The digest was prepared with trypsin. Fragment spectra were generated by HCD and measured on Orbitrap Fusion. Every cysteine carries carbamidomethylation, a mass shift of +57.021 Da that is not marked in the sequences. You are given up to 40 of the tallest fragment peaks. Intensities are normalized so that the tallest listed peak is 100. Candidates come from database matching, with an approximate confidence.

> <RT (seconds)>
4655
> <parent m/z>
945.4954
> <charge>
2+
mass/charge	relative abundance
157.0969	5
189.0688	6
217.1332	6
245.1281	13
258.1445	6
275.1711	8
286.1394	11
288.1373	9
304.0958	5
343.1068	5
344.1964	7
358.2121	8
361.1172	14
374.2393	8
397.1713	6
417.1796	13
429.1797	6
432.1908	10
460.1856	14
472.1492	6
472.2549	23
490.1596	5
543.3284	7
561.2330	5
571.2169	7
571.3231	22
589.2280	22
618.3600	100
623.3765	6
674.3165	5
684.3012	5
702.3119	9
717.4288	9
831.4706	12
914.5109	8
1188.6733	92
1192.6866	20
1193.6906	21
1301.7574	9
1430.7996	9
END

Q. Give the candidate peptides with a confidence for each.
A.
1. GDMGVEIPFINVPFVQK (99%)

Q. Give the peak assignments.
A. 157.0969: int GV; 189.0688: int MG; 217.1332: int PF-CO; 245.1281: int PF; 258.1445: y2-NH3; 275.1711: y2; 286.1394: int GVE; 288.1373: int MGV; 304.0958: b3; 343.1068: b4-H2O; 344.1964: int VPF; 358.2121: int IPF; 361.1172: b4; 374.2393: y3; 417.1796: int MGVE; 432.1908: a5; 460.1856: b5; 472.2549: int PFIN; 561.2330: a6; 571.2169: b6-H2O; 571.3231: int PFINV; 589.2280: b6; 618.3600: y5; 674.3165: a7; 684.3012: b7-H2O; 702.3119: b7; 717.4288: y6; 831.4706: y7; 1188.6733: y10; 1301.7574: y11; 1430.7996: y12

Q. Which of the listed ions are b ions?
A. b3, b4, b5, b6 and b7.

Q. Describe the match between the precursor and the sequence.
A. Error +0.3 ppm vs. calculated m/z 945.4951.